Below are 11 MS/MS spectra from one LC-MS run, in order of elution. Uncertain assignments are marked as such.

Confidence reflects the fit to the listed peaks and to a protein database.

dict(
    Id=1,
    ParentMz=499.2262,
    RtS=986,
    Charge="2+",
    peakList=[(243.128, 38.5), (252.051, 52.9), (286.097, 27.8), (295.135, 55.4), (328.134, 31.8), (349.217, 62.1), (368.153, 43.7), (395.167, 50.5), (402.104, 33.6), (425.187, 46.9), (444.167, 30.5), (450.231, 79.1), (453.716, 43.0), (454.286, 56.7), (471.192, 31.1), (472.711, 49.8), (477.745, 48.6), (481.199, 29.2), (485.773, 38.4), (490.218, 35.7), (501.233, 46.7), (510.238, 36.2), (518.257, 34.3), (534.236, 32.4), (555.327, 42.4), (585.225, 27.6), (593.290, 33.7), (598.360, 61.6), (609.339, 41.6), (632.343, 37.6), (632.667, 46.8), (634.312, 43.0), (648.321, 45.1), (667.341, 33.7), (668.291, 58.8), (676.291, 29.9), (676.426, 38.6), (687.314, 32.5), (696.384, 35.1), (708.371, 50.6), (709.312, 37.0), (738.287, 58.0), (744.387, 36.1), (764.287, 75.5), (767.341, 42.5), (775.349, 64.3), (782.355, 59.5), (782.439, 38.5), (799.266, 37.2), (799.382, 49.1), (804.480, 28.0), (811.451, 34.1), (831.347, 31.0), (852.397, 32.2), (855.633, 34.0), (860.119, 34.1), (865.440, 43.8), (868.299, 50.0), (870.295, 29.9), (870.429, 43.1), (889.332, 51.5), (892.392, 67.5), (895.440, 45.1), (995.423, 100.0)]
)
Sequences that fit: not identified
Neutral mass: 996.438 Da

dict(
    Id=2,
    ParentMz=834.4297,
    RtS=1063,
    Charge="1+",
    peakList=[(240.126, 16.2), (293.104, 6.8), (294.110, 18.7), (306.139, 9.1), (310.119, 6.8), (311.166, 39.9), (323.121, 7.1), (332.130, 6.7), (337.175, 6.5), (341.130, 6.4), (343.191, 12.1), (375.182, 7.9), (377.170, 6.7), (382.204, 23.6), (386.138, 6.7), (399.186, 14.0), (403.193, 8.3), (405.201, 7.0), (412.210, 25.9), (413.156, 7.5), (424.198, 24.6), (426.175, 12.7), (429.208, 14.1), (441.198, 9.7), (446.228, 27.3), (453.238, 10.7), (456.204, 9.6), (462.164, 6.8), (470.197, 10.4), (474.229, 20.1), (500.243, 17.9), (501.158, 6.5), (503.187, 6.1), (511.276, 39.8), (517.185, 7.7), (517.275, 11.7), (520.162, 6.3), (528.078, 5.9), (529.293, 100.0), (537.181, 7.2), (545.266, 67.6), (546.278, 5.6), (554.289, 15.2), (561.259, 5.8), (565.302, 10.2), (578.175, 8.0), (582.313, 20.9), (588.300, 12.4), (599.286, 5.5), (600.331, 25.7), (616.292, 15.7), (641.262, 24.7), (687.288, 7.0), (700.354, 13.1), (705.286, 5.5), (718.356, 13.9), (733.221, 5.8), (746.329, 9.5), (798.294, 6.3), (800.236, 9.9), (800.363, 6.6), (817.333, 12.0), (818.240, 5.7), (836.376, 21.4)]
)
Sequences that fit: {"AYAPAAATV": "95%"}
Share of listed intensity explained: 44%
Species: Homo sapiens
Neutral mass: 833.422 Da
Assignments: 529.293 -> y6, 600.331 -> y7, 306.139 -> b3, 403.193 -> b4, 474.229 -> b5, 545.266 -> b6, 343.191 -> y4-H2O, 511.276 -> y6-H2O, 582.313 -> y7-H2O, 446.228 -> a5, 517.275 -> a6, 311.166 -> internal APAA, 412.210 -> internal PAAAT, 546.278 -> b6+i

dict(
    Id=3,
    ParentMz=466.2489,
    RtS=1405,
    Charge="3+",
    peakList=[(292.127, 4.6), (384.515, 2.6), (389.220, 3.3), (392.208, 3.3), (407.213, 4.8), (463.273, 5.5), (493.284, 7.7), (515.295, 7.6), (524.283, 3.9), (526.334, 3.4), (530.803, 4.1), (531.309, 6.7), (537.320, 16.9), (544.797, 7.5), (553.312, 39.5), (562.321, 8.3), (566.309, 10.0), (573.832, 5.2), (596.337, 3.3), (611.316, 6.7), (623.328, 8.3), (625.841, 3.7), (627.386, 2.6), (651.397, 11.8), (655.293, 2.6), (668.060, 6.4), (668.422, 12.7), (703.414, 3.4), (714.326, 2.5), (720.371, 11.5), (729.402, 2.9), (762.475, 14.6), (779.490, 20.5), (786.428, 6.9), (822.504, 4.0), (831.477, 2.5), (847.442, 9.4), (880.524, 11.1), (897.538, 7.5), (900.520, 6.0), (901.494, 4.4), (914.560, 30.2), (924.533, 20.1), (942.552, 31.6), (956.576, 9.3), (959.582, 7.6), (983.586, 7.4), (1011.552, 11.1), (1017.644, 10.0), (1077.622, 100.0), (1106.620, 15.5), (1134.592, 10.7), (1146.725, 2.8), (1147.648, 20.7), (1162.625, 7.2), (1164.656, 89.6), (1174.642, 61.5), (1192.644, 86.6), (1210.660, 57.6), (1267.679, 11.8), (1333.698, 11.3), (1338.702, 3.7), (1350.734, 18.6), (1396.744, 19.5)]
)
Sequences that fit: {"RQRLPKYYSW": "75%"}
Neutral mass: 1395.725 Da
Assignments: 292.127 -> y2, 651.397 -> b5, 779.490 -> b6, 942.552 -> b7, 553.312 -> b8^2, 1192.644 -> b9, 537.320 -> b4-NH3, 924.533 -> b7-H2O, 544.797 -> b8-NH3^2, 1174.642 -> b9-H2O, 914.560 -> a7, 1164.656 -> a9, 1396.744 -> precursor, 389.220 -> internal PKY

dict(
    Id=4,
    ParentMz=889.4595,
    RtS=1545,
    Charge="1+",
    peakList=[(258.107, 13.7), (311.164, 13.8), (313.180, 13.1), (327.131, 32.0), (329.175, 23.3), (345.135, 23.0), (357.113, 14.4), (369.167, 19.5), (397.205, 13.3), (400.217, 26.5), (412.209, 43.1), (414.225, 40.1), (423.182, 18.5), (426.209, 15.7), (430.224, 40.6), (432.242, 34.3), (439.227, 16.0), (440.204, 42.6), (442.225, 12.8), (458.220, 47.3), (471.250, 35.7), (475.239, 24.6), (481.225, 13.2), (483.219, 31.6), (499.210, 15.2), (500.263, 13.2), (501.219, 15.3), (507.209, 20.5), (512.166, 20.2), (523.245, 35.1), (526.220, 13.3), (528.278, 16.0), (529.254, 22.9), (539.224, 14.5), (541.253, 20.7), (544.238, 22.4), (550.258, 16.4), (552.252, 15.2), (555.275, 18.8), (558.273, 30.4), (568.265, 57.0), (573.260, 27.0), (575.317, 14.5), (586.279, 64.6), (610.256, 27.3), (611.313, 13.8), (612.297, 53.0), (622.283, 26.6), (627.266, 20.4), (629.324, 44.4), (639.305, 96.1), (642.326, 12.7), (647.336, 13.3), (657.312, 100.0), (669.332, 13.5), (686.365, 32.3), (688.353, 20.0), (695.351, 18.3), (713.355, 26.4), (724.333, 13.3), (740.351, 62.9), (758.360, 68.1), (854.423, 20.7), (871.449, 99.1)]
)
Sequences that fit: {"GEASLQATL": "95%"}
Share of listed intensity explained: 52%
Species: Homo sapiens
Neutral mass: 888.452 Da
Assignments: 432.242 -> y4, 258.107 -> b3, 345.135 -> b4, 458.220 -> b5, 586.279 -> b6, 657.312 -> b7, 758.360 -> b8, 414.225 -> y4-H2O, 686.365 -> y7-NH3, 327.131 -> b4-H2O, 440.204 -> b5-H2O, 568.265 -> b6-H2O, 639.305 -> b7-H2O, 740.351 -> b8-H2O, 430.224 -> a5, 629.324 -> a7, 871.449 -> precursor-H2O, 311.164 -> internal SLQ-H2O, 313.180 -> internal LQA, 329.175 -> internal SLQ, 400.217 -> internal ASLQ

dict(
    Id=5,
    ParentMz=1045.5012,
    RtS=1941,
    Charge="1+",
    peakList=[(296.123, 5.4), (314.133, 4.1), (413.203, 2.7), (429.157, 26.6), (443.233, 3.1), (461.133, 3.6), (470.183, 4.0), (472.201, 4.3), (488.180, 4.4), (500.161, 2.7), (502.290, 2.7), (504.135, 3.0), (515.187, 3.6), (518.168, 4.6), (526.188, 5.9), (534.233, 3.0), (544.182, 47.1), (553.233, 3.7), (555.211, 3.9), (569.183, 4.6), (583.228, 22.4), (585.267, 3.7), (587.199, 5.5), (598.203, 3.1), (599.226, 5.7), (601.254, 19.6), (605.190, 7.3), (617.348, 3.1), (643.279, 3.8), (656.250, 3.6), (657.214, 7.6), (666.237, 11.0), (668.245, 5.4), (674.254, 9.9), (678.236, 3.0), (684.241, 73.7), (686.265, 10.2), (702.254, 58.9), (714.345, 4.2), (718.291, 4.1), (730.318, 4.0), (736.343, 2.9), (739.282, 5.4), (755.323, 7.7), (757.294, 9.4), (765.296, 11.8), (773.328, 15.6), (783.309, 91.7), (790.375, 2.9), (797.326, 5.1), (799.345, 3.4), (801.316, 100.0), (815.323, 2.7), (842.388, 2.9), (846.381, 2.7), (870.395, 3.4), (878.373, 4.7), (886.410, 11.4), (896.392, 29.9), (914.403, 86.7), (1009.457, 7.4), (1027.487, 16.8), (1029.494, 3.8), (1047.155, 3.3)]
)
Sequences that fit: {"PSEDDGTVLL": "98%"}
Share of listed intensity explained: 68%
Species: Homo sapiens
Neutral mass: 1044.494 Da
Assignments: 617.348 -> y6, 314.133 -> b3, 429.157 -> b4, 544.182 -> b5, 702.254 -> b7, 801.316 -> b8, 914.403 -> b9, 684.241 -> b7-H2O, 783.309 -> b8-H2O, 896.392 -> b9-H2O, 674.254 -> a7, 773.328 -> a8, 886.410 -> a9, 1027.487 -> precursor-H2O

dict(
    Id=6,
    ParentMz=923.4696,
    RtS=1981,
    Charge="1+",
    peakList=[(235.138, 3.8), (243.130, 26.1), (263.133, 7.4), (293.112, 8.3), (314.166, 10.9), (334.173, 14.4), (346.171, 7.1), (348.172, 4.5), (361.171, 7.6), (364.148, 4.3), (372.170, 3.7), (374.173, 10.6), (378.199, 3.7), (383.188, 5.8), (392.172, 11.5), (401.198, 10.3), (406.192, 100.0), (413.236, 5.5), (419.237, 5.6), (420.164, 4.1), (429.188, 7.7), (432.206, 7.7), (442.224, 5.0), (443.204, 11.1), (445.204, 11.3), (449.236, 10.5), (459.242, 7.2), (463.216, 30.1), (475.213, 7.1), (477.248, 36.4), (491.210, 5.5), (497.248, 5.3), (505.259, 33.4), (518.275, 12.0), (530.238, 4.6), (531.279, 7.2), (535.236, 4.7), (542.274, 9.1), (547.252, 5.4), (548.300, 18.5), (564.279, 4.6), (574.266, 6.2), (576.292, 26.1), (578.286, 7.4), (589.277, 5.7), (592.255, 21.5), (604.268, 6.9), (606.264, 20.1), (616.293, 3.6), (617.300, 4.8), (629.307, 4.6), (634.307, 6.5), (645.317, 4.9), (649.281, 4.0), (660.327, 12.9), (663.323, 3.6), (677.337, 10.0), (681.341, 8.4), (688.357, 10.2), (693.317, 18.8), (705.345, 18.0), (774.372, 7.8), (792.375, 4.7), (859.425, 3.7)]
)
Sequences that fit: {"LEYVAESL": "95%"}
Share of listed intensity explained: 48%
Species: Homo sapiens
Neutral mass: 922.462 Da
Assignments: 348.172 -> y3, 518.275 -> y5, 681.341 -> y6, 243.130 -> b2, 406.192 -> b3, 505.259 -> b4, 576.292 -> b5, 705.345 -> b6, 792.375 -> b7, 401.198 -> y4-H2O, 663.323 -> y6-H2O, 774.372 -> b7-H2O, 378.199 -> a3, 548.300 -> a5, 677.337 -> a6, 334.173 -> internal YVA, 392.172 -> internal EYV, 463.216 -> internal EYVA

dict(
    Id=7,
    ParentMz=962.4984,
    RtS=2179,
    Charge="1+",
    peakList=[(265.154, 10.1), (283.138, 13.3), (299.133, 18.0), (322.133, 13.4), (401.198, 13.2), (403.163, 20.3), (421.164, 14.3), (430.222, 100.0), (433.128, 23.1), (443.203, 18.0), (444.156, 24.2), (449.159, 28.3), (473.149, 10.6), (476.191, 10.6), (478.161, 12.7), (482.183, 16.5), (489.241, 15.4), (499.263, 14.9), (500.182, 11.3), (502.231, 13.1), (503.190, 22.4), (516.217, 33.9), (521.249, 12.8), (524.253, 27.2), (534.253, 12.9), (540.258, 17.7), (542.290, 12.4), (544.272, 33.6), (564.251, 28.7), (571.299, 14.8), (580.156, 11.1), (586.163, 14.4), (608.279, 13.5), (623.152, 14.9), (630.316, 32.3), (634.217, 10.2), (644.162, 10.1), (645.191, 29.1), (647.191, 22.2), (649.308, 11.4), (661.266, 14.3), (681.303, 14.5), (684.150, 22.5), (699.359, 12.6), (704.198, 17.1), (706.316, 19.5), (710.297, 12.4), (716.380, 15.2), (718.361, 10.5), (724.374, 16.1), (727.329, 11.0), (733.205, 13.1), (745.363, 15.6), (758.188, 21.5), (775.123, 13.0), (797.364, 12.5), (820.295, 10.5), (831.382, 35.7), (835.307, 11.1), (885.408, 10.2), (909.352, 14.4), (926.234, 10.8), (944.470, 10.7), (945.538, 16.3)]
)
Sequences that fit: {"FSIANPNSL": "90%"}
Share of listed intensity explained: 19%
Neutral mass: 961.491 Da
Assignments: 430.222 -> y4, 544.272 -> y5, 630.316 -> b6, 831.382 -> b8, 727.329 -> b7-NH3, 944.470 -> precursor-H2O

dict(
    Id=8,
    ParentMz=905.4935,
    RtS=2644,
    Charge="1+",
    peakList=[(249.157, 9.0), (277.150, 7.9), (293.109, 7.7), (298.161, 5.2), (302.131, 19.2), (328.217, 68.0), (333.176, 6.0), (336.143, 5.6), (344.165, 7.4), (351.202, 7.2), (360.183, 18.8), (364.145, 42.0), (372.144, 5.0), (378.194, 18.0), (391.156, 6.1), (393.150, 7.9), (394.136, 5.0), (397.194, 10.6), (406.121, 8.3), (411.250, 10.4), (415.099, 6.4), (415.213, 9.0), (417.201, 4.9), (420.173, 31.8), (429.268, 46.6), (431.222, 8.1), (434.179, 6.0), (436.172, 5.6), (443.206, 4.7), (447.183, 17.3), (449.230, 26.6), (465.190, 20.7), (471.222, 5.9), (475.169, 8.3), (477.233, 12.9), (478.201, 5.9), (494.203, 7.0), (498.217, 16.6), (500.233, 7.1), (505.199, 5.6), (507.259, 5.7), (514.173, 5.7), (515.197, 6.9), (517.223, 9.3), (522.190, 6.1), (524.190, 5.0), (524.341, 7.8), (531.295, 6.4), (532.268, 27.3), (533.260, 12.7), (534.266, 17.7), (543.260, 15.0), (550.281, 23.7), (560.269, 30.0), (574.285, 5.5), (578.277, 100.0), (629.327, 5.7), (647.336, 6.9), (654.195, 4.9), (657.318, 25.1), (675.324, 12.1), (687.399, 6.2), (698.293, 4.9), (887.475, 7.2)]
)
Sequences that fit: {"AEYLTPVL": "90%"}
Share of listed intensity explained: 55%
Species: Homo sapiens
Neutral mass: 904.486 Da
Assignments: 328.217 -> y3, 429.268 -> y4, 364.145 -> b3, 477.233 -> b4, 578.277 -> b5, 675.324 -> b6, 411.250 -> y4-H2O, 524.341 -> y5-H2O, 687.399 -> y6-H2O, 560.269 -> b5-H2O, 657.318 -> b6-H2O, 336.143 -> a3, 449.230 -> a4, 550.281 -> a5, 647.336 -> a6, 887.475 -> precursor-H2O, 249.157 -> internal YL-CO, 277.150 -> internal YL, 293.109 -> internal EY, 360.183 -> internal YLT-H2O, 378.194 -> internal YLT

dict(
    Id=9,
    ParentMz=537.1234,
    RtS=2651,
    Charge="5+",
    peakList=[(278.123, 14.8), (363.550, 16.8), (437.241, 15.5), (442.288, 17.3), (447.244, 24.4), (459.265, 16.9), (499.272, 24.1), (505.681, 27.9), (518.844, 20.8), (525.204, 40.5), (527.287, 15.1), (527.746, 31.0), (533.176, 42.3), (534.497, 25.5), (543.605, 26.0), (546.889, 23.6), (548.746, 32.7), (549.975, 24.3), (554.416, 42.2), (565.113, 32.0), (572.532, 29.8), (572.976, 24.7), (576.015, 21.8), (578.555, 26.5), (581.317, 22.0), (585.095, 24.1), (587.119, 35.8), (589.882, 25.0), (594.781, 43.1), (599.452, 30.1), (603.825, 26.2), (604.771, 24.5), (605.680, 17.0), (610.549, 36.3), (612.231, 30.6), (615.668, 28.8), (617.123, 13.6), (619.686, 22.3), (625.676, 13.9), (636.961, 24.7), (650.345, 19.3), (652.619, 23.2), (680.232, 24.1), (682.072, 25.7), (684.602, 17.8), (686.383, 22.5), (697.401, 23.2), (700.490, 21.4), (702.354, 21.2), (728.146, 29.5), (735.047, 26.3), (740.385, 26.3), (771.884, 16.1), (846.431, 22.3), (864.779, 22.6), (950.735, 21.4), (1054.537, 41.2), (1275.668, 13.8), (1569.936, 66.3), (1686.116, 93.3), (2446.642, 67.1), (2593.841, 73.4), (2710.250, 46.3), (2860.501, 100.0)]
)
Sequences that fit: not identified
Neutral mass: 2680.581 Da

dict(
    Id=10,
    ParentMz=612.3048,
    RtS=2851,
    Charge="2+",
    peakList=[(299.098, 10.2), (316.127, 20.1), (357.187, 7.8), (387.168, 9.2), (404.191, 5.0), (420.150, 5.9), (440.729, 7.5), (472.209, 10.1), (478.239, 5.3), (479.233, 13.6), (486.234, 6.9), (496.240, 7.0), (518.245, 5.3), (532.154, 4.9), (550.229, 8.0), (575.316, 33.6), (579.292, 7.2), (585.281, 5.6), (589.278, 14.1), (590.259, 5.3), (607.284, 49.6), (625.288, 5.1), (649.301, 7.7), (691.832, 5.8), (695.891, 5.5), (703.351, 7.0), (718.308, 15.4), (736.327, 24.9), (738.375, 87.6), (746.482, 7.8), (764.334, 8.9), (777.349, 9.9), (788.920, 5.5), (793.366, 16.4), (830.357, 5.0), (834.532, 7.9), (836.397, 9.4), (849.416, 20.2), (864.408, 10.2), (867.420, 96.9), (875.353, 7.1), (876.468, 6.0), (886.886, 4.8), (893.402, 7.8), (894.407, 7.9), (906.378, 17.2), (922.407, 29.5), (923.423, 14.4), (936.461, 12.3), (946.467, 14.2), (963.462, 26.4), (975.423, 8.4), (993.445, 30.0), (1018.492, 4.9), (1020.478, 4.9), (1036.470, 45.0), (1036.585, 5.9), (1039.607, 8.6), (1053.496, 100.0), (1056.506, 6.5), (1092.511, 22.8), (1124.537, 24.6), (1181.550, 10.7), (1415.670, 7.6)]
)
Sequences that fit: {"VAWEYKWEL": "99%"}
Share of listed intensity explained: 56%
Species: Homo sapiens
Neutral mass: 1222.595 Da
Assignments: 575.316 -> y4, 738.375 -> y5, 867.420 -> y6, 1053.496 -> y7, 1124.537 -> y8, 357.187 -> b3, 486.234 -> b4, 649.301 -> b5, 963.462 -> b7, 1092.511 -> b8, 849.416 -> y6-H2O, 1036.470 -> y7-NH3, 518.245 -> y7-H2O^2, 316.127 -> internal WE, 387.168 -> internal AWE, 478.239 -> internal YKW, 550.229 -> internal AWEY, 607.284 -> internal WEYK

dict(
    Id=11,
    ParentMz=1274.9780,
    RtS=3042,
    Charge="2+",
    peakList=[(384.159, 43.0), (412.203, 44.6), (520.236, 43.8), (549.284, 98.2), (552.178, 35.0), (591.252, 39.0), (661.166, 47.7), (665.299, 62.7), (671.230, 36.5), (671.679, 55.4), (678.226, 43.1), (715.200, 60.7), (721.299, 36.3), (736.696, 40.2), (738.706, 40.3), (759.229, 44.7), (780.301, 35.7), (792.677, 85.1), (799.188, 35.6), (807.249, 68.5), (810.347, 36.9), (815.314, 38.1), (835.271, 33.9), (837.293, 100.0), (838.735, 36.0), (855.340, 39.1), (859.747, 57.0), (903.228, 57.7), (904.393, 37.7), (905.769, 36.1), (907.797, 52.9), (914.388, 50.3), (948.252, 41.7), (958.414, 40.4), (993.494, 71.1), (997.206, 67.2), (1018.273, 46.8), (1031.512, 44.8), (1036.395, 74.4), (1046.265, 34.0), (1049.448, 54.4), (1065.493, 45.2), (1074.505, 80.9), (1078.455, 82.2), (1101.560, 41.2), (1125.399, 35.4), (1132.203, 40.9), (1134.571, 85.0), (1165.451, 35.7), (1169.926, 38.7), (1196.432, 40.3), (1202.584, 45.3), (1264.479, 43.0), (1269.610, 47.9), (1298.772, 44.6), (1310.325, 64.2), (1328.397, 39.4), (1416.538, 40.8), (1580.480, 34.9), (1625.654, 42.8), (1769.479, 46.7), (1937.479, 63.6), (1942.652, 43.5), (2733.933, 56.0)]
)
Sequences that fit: no reliable match
Neutral mass: 2547.941 Da

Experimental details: In terms of species, the sample is from Homo sapiens. Experimental condition: material: pleural effusion cells; clinical group: epithelioid malignant pleural mesothelioma; extract: HLA class I peptides (W6/32 immunoprecipitation). Data were acquired on peptides that had not been treated with a protease. Instrument of acquisition: Bruker Daltonics timsTOF series.